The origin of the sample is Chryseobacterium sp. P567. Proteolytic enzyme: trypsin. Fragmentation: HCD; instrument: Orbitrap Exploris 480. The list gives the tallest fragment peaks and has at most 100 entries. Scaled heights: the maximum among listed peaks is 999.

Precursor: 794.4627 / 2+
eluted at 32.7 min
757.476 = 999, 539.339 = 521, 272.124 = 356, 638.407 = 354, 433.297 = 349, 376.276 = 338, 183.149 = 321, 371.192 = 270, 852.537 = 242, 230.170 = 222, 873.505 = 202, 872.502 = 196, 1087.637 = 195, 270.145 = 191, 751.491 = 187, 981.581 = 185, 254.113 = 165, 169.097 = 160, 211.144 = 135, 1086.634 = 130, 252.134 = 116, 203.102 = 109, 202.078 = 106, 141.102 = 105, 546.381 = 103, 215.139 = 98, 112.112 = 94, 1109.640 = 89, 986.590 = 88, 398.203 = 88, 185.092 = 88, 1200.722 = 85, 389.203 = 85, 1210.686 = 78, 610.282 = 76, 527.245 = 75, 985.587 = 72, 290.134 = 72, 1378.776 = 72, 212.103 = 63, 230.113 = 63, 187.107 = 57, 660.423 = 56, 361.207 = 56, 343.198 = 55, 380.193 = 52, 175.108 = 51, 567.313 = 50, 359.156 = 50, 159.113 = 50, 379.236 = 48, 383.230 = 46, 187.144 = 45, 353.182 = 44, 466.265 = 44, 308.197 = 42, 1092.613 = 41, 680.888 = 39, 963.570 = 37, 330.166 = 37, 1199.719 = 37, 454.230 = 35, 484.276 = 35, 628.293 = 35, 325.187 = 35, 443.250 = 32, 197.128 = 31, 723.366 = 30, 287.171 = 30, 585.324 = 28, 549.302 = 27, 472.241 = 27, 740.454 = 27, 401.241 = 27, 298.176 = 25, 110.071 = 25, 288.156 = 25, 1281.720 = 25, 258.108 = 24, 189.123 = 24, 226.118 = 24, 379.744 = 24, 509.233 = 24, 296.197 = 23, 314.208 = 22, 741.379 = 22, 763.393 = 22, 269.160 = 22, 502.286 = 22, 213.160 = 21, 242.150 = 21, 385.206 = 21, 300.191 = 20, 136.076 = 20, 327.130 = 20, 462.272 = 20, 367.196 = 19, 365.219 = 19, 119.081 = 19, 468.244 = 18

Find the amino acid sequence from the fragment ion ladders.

With a charge of 2+, the precursor at m/z 794.4627 amounts to 1586.911 Da as a neutral molecule.

From a start of water plus a proton (19.018), the y ions read from the C-terminal end:
y1 376.276: +357.258 = K(+229.16)
y2 433.297: +57.021 = G
y3 546.381: +113.084 = L/I
y4 660.423: +114.042 = N
y5 757.476: +97.053 = P
y6 872.502: +115.026 = D
y7 985.587: +113.085 = L/I
y8 1086.634: +101.047 = T
y9 1199.719: +113.085 = L/I
Gap from the last y ion to MH+: 388.20 = a gap, not read here

b series, N-terminal end first, starting from the mass of a proton (1.007):
b2 203.102: +202.095 = a mass that would fit A + M, or T + T
b3 290.134: +87.032 = S
b4 389.203: +99.069 = V
b5 502.286: +113.083 = L/I

Combined: <gap 202.095>SVLTLDPNLGK[TMT6plex]. These steps give only the mass of each gap. I and L are not distinguished.

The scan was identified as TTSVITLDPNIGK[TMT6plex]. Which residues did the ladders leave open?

202.095: TT, 202.095 by calculation
The peptide's calculated mass is 1586.908 Da.

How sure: 0.99
Peaks accounted for:
y5	757.476
b3-H2O	272.124
y2	433.297
y1	376.276
b4-H2O	371.192
intact tag	230.170
y6 13C	873.505
y6	872.502
int. TSV-H2O	270.145
y8	1086.634
b2	203.102
y3	546.381
y7 13C	986.590
b2-H2O	185.092
b4	389.203
y7	985.587
b3	290.134
y4	660.423
a4	361.207
a2	175.108
int. TLD	330.166
y9	1199.719
b5-H2O	484.276
int. PNI	325.187
int. ITLD	443.250
b6-H2O	585.324
y5-NH3	740.454
int. TSVI	401.241
int. TSV	288.156
int. VIT-H2O	296.197
int. VIT	314.208
b5	502.286
int. SVI	300.191
int. DPN	327.130